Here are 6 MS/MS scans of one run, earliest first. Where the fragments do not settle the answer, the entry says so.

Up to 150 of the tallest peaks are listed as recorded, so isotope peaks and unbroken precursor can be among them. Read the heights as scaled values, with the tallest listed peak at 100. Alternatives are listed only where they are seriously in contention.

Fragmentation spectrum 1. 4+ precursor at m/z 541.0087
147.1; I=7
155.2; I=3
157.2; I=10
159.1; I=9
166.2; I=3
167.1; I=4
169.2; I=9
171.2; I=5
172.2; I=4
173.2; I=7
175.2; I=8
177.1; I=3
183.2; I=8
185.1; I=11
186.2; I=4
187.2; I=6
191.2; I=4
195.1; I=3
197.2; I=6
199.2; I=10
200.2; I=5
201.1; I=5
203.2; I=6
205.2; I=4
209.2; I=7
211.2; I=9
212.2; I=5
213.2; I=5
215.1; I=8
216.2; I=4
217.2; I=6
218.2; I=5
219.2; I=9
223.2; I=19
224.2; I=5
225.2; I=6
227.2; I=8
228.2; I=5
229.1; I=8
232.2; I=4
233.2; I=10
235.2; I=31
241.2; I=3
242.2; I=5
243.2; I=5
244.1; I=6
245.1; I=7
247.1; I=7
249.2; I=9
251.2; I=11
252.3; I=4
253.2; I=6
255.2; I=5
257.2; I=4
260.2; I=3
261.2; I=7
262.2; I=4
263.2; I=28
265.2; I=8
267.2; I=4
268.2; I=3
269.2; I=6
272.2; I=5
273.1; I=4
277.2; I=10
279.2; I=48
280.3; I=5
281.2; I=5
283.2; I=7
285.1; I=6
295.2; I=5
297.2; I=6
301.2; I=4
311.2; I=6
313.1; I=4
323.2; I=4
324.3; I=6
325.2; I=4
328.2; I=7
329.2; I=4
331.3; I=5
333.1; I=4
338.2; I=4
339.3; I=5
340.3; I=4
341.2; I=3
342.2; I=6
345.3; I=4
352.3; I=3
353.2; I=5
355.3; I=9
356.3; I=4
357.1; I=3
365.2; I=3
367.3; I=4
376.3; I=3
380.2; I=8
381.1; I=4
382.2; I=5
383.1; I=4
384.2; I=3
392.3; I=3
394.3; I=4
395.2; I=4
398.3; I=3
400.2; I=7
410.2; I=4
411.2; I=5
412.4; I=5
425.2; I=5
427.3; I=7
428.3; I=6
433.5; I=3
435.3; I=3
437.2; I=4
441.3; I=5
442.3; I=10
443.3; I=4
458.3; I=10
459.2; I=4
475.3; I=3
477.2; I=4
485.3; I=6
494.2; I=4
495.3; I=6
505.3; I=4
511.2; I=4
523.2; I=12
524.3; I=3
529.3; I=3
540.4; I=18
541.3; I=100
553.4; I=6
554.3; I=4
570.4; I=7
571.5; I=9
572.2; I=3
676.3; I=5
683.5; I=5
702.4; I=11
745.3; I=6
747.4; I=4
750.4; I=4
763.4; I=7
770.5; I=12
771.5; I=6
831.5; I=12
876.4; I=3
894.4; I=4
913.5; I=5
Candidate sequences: none found

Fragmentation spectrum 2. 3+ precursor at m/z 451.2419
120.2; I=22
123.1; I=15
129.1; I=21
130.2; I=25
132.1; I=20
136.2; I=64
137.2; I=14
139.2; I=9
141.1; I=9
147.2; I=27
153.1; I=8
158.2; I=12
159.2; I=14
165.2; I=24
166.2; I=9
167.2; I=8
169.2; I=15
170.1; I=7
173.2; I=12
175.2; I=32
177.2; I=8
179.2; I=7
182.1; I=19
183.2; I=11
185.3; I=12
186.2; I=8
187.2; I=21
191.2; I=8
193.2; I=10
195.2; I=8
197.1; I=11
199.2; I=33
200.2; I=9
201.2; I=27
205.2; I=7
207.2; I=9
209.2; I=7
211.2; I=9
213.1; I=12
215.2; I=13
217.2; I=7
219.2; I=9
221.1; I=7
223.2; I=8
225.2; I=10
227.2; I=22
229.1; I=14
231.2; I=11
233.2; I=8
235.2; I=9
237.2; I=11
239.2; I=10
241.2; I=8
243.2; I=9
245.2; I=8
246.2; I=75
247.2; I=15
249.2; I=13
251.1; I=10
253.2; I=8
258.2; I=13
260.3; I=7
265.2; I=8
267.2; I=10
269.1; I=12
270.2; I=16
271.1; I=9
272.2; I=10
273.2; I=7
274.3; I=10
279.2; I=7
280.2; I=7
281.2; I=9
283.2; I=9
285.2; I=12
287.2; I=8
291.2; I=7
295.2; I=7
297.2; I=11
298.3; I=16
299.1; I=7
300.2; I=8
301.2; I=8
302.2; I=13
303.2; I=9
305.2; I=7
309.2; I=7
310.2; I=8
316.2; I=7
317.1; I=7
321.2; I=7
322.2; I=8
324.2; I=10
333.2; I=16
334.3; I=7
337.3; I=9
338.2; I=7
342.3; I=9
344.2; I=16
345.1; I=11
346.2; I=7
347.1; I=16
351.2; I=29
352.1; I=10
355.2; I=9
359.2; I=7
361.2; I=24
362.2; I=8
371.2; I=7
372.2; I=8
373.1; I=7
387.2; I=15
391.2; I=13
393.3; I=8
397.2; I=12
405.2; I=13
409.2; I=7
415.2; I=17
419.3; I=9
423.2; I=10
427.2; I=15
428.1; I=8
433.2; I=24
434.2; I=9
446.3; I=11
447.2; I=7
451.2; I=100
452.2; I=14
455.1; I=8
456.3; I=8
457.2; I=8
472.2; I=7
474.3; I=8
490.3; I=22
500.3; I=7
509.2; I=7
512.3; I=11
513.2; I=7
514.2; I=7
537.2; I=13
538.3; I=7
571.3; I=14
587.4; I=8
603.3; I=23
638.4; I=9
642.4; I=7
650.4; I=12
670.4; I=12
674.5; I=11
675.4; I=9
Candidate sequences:
* NVHWLVIEDAR | 95%
Modified residues: none
Formula: C61H94N18O17
Matched intensity: 12%
From protein: Galactosylgalactosylxylosylprotein 3-beta-glucuronosyltransferase (LOC411457, A0A7M7M123)
Identified fragments:
y1	175.2
y2	246.2
y3	361.2
y4	490.3
y5	603.3
b3	351.2
b5	650.4
b3 13C	352.1
y3 13C	362.2

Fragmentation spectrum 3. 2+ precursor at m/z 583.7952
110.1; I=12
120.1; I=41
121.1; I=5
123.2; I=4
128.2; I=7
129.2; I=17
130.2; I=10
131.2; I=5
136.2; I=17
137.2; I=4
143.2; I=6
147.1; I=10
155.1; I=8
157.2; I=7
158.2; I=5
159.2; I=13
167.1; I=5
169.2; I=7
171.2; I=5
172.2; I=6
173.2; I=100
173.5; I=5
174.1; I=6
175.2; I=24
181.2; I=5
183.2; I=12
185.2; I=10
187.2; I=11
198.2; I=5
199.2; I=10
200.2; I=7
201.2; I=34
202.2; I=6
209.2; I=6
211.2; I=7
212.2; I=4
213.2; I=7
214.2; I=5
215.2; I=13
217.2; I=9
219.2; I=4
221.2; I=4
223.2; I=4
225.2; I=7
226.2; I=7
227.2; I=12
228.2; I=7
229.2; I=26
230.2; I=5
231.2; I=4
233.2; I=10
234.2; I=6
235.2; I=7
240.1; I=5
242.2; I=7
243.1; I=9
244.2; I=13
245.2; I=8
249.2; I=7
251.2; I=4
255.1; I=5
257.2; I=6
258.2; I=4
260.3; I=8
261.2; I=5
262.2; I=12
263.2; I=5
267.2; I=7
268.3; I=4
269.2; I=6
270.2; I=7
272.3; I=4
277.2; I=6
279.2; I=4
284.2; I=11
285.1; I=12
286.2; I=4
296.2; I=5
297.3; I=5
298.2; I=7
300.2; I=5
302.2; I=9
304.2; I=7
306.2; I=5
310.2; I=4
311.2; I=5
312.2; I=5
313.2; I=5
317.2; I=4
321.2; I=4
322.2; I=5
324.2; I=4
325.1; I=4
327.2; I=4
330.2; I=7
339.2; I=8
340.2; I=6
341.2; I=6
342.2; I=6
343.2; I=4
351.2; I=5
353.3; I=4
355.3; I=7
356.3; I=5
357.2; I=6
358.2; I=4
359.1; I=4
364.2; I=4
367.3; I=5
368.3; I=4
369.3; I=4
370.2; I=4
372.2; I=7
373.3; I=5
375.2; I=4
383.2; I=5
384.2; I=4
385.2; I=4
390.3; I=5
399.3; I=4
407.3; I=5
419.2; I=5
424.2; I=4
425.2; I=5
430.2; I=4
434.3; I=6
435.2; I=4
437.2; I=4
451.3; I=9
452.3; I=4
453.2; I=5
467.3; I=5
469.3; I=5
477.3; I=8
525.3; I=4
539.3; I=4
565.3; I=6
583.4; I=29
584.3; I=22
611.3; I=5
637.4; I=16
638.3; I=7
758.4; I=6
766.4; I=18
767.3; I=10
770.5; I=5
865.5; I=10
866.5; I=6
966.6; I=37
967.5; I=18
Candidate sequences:
* TVTVEWFER | 99%
Modified residues: none
Formula: C54H79N13O16
Matched intensity: 31%
From protein: Kinesin-like protein KIF2A isoform X1 (LOC409727, A0A7M7MKG3)
Identified fragments:
y1	175.2
y2	304.2
y3	451.3
y4	637.4
y5	766.4
y6	865.5
y7	966.6
b2	201.2
b3	302.2
y3-NH3	434.3
b2-H2O	183.2
b3-H2O	284.2
a2	173.2
imm(F)	120.1
imm(W)	159.2
y4 13C	638.3
y5 13C	767.3
y6 13C	866.5
y7 13C	967.5

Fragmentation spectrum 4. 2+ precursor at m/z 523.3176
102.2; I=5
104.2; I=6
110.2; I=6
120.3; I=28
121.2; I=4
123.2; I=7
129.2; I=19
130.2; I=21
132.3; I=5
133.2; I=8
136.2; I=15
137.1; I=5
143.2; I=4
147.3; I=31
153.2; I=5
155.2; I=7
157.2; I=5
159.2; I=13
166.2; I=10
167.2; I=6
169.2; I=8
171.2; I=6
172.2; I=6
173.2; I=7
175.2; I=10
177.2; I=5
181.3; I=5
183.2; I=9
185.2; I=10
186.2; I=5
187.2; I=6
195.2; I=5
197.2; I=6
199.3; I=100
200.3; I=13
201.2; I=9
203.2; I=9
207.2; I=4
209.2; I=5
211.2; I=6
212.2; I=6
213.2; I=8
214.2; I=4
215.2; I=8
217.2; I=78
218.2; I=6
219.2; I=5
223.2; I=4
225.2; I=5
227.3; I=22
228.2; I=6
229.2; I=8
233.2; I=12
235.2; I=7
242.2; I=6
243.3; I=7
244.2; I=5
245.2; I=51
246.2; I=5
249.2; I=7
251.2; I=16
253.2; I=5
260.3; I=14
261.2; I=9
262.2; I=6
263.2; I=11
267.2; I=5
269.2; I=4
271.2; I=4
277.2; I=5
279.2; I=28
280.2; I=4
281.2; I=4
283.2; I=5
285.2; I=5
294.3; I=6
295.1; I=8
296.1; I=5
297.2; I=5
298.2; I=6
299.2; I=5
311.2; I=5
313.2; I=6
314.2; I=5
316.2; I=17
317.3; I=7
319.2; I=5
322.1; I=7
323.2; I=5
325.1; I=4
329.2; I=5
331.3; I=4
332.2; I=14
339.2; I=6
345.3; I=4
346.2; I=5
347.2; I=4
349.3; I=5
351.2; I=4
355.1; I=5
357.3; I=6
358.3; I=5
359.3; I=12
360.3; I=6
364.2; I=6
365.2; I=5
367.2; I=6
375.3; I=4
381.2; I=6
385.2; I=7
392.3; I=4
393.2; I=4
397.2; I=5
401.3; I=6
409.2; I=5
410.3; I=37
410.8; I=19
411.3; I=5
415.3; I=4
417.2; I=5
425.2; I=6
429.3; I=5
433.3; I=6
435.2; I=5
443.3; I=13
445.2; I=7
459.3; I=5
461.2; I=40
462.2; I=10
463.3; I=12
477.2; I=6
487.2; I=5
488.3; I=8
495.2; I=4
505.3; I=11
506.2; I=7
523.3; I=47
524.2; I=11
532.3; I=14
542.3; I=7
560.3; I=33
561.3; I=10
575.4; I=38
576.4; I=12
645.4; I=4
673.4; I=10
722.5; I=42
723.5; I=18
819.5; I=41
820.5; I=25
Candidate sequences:
* LIPFSEVIK | 98%
Modified residues: none
Formula: C51H84N10O13
Matched intensity: 29%
From protein: long-chain-fatty-acid--CoA ligase (409515, A0A7M7GPZ1)
Identified fragments:
y1	147.3
y2	260.3
y3	359.3
y5	575.4
y6	722.5
y7	819.5
y7++	410.3
b2	227.3
y1-H2O	129.2
y1-NH3	130.2
a2	199.3
imm(F)	120.3
y5 13C	576.4
y6 13C	723.5
y7 13C	820.5

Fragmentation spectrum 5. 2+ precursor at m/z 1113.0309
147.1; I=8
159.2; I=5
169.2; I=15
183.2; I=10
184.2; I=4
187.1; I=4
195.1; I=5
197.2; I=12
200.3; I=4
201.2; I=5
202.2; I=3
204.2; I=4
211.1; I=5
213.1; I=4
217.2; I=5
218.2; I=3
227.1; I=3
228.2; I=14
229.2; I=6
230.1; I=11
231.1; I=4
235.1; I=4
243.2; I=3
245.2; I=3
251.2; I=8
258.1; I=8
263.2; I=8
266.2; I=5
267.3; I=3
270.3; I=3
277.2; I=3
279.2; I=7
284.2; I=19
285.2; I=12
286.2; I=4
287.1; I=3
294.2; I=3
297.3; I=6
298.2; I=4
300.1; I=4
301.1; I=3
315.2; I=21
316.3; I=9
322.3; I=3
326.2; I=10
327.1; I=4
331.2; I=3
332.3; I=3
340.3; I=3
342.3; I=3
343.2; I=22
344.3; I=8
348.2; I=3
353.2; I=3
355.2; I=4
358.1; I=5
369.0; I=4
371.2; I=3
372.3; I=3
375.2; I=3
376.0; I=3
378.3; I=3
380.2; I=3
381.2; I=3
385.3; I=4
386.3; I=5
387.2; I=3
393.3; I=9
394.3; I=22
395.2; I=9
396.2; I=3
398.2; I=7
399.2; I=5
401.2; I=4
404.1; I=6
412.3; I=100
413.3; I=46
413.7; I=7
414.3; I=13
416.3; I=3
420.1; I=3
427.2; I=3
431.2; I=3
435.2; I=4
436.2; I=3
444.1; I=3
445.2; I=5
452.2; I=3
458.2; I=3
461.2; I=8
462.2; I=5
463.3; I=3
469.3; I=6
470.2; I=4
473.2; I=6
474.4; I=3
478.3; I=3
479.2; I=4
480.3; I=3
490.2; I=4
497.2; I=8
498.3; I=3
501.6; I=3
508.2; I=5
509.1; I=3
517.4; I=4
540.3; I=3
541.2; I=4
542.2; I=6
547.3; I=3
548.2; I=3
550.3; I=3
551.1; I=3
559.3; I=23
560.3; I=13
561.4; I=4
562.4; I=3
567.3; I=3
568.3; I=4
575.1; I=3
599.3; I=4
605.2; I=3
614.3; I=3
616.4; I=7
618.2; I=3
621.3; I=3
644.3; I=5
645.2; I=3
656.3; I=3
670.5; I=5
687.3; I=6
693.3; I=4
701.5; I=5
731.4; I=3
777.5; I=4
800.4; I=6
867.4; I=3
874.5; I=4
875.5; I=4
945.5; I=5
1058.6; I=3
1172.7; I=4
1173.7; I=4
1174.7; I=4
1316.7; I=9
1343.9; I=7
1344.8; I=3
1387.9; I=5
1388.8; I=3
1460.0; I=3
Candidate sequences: no reliable match

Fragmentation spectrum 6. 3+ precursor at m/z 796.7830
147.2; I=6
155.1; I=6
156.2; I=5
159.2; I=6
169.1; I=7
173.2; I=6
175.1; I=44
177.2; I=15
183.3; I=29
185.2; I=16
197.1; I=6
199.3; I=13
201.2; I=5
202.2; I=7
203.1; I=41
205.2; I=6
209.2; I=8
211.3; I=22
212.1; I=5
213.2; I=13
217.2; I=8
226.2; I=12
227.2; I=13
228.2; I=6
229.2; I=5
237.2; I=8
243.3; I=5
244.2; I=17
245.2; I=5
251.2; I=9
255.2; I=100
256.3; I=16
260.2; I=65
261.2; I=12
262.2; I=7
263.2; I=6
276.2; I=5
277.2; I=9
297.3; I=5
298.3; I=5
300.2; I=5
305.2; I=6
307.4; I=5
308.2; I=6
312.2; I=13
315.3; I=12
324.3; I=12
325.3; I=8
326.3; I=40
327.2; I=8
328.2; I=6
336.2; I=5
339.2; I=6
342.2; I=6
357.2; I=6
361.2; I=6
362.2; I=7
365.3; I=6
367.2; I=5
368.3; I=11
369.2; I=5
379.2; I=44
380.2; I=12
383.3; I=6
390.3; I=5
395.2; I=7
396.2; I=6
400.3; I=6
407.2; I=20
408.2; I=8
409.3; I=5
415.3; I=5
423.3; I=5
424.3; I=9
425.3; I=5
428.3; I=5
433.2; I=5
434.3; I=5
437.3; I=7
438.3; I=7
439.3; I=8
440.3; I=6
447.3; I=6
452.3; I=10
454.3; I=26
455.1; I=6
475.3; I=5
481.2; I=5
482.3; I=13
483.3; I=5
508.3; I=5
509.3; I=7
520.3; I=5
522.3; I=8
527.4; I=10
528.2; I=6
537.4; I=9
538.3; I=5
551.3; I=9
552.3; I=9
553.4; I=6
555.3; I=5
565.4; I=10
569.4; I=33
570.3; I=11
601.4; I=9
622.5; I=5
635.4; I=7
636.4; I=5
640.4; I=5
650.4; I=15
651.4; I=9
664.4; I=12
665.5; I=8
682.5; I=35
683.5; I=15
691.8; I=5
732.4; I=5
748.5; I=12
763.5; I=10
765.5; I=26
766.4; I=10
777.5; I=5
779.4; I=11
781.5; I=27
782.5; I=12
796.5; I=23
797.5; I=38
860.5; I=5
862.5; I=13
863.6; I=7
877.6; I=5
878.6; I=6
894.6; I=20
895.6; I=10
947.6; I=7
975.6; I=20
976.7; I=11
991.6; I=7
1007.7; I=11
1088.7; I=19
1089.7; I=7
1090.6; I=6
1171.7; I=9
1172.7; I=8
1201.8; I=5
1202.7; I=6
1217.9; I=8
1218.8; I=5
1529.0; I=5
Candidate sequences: no confident match

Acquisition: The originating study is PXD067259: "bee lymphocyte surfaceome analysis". The sample analysed here came from Apis mellifera. The study maps the cell surface proteome (surfaceome) of honey bee hemocytes to catalogue proteins that mediate immune cell interactions. Hemocytes were shaved with trypsin to release surface peptides, which were analysed by shotgun proteomics alongside transcriptomics. The protease used was trypsin. Peptides were fragmented with HCD and the spectra were recorded on Orbitrap Exploris 240. Fragment masses are of low resolution, good to about 0.5 m/z.